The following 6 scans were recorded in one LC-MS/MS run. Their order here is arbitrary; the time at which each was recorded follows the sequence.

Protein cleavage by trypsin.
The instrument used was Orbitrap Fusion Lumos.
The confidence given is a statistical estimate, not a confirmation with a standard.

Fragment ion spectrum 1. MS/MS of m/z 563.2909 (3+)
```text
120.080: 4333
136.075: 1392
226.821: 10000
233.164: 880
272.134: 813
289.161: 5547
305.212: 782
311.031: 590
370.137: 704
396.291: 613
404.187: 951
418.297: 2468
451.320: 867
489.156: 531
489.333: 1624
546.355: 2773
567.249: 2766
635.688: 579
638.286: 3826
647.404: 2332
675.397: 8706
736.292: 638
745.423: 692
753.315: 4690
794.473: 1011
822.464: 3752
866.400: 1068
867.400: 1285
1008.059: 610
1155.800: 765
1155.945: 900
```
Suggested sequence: [TMTpro]-LAGEFLDAYN[Deamidated]NR (confident, 99%)
Assignments: 120.080 immonium F, 136.075 immonium Y, 272.134 y2-NH3, 289.161 y2, 305.212 cleaved tag, 404.187 y3, 418.297 b1, 489.333 b2, 546.355 b3, 567.249 y4, 638.286 y5, 647.404 a4, 675.397 b4, 736.292 y6-NH3, 753.315 y6, 794.473 a5, 822.464 b5, 866.400 y7
Elution time: 79.2 minutes

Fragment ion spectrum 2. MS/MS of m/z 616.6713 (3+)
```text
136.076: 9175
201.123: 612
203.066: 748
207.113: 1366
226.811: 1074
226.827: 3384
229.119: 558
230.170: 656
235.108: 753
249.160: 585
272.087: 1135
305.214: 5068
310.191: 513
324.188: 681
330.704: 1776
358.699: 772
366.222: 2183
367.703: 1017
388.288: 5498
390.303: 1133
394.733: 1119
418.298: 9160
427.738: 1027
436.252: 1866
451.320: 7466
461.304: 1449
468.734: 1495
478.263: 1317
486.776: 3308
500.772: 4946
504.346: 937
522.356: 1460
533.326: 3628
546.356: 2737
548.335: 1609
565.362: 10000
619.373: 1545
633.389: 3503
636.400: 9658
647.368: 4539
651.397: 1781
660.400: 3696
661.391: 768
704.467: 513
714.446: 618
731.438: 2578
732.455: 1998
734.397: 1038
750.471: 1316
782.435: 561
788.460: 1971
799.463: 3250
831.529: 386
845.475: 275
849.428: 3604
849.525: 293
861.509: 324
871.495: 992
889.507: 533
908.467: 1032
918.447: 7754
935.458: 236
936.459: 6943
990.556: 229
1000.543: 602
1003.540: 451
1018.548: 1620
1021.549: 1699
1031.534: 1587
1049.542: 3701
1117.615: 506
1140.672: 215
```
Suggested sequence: [TMTpro]-IN[Deamidated]NSDSLYANK[TMTpro] (confident, 98%)
Assignments: 136.076 immonium Y, 201.123 SL internal, 203.066 SD internal, 207.113 YA-CO internal, 235.108 YA internal, 305.214 cleaved tag, 310.191 y3-NH3²⁺, 390.303 a1, 418.298 b1, 451.320 y1, 533.326 b2, 548.335 y2-NH3, 565.362 y2, 619.373 a3, 636.400 y3, 647.368 b3, 734.397 b4, 782.435 y4-NH3, 799.463 y4, 849.428 b5, 908.467 a6, 918.447 b6-H2O, 936.459 b6, 1021.549 a7, 1031.534 b7-H2O, 1049.542 b7
Elution time: 58.4 minutes

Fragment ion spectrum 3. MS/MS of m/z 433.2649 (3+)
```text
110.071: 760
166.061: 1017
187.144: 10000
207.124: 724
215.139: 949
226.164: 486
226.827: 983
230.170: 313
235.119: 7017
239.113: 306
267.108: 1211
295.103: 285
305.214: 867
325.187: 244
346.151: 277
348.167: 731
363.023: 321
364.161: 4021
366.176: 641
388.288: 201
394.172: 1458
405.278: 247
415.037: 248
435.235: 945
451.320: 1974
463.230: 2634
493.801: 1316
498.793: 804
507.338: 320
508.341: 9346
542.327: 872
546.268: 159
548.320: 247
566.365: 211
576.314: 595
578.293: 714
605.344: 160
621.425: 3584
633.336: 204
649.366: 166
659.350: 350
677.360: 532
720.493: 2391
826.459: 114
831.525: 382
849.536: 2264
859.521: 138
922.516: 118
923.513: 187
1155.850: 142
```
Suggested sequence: TIPHEVIGK[TMTpro] (confident, 99%)
Assignments: 110.071 immonium H, 187.144 a2, 207.124 PH-CO internal, 215.139 b2, 226.164 y1²⁺, 235.119 PH internal, 239.113 HE-CO internal, 267.108 HE internal, 305.214 cleaved tag, 346.151 PHE-H2O internal, 348.167 HEV-H2O internal, 364.161 PHE internal, 366.176 HEV internal, 451.320 y1, 463.230 PHEV internal, 493.801 y6²⁺, 508.341 y2, 542.327 y7²⁺, 576.314 PHEVI internal, 578.293 b5, 621.425 y3, 633.336 PHEVIG internal, 649.366 a6, 659.350 b6-H2O, 677.360 b6, 720.493 y4, 831.525 y5-H2O, 849.536 y5
Elution time: 45.2 minutes

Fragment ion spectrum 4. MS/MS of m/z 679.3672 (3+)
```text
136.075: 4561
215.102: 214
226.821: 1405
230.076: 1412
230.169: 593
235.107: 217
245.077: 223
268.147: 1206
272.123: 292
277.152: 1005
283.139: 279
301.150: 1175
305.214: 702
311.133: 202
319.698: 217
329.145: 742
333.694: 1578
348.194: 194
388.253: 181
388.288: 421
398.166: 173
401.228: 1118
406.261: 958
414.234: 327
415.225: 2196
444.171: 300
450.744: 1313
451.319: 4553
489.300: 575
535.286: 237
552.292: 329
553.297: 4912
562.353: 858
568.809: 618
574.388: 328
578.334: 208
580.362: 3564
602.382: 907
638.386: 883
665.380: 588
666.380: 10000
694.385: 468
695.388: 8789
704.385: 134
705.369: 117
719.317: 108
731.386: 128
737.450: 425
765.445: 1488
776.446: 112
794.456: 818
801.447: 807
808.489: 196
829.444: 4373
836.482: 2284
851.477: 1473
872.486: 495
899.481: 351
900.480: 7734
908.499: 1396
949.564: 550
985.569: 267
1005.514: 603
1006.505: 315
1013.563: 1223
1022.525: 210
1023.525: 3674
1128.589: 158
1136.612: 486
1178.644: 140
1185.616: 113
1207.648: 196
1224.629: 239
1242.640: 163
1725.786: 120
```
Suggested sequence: [TMTpro]-TM[Oxidation]LYAIN[Deamidated]GGVDEK[TMTpro] (confident, 99%)
Assignments: 136.075 immonium Y, 215.102 VD internal, 230.076 N[Deamidated]GG internal, 235.107 YA internal, 245.077 DE internal, 272.123 GVD internal, 277.152 LY internal, 305.214 cleaved tag, 329.145 N[Deamidated]GGV internal, 348.194 y3²⁺, 406.261 b1, 451.319 y1, 489.300 b2-CH4SO, 535.286 b2-H2O, 553.297 b2, 562.353 y2-H2O, 568.809 y8²⁺, 580.362 y2, 602.382 b3-CH4SO, 638.386 a3, 666.380 b3, 695.388 y3, 765.445 b4-CH4SO, 776.446 y4-H2O, 794.456 y4, 801.447 a4, 829.444 b4, 836.482 b5-CH4SO, 851.477 y5, 872.486 a5, 900.480 b5, 908.499 y6, 949.564 b6-CH4SO, 985.569 a6, 1005.514 y7-H2O, 1006.505 y7-NH3, 1013.563 b6, 1023.525 y7, 1128.589 b7, 1136.612 y8, 1185.616 b8, 1207.648 y9, 1224.629 b9-H2O, 1242.640 b9
Elution time: 64.4 minutes

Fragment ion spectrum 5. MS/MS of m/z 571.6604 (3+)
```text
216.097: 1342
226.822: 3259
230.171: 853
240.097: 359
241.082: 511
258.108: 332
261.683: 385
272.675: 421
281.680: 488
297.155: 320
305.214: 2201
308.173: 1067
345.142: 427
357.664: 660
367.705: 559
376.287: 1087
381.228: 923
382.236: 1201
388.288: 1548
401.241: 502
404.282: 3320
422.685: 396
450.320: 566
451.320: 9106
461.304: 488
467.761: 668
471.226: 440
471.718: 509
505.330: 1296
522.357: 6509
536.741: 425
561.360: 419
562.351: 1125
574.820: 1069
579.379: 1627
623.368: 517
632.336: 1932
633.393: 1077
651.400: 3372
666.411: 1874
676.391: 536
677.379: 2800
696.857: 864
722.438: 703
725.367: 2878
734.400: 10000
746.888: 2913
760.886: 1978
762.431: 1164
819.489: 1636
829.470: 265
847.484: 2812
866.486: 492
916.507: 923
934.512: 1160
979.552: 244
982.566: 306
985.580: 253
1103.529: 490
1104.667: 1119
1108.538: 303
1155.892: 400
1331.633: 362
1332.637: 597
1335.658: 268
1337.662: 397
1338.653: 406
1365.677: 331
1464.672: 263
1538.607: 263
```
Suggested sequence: [TMTpro]-VTGDGLSQEAK[TMTpro] (confident, 99%)
Assignments: 216.097 SQ internal, 240.097 QE-H2O internal, 258.108 QE internal, 261.683 y2²⁺, 305.214 cleaved tag, 345.142 SQE internal, 376.287 a1, 381.228 y4-H2O²⁺, 404.282 b1, 451.320 y1, 505.330 b2, 522.357 y2, 562.351 b3, 633.393 y3-H2O, 651.400 y3, 677.379 b4, 734.400 b5, 762.431 y4-NH3, 819.489 a6, 829.470 b6-H2O, 847.484 b6, 866.486 y5, 916.507 b7-H2O, 934.512 b7
Elution time: 50.6 minutes

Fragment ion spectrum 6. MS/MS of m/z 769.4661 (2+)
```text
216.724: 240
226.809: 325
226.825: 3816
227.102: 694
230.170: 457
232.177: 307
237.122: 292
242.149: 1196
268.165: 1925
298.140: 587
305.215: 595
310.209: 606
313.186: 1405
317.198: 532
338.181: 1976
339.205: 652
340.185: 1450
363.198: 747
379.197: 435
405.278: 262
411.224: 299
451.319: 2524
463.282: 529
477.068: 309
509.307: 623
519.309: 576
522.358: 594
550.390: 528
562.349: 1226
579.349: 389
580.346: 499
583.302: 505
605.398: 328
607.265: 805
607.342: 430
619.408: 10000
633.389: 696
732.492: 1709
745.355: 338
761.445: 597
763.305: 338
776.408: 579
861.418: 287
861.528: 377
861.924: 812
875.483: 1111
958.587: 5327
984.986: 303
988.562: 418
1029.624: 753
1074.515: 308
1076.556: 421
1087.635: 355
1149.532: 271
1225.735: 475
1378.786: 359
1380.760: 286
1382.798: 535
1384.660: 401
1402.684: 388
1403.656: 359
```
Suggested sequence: LQAPVAPELPAK[TMTpro] (confident, 99%)
Assignments: 227.102 PE internal, 242.149 b2, 268.165 APV internal, 298.140 APE internal, 305.215 cleaved tag, 313.186 b3, 339.205 APVA internal, 340.185 PEL internal, 411.224 APEL internal, 451.319 y1, 509.307 b5, 522.358 y2, 580.346 b6, 607.342 PVAPEL internal, 619.408 y3, 732.492 y4, 861.528 y5, 958.587 y6, 1029.624 y7, 1225.735 y9
Elution time: 63.7 minutes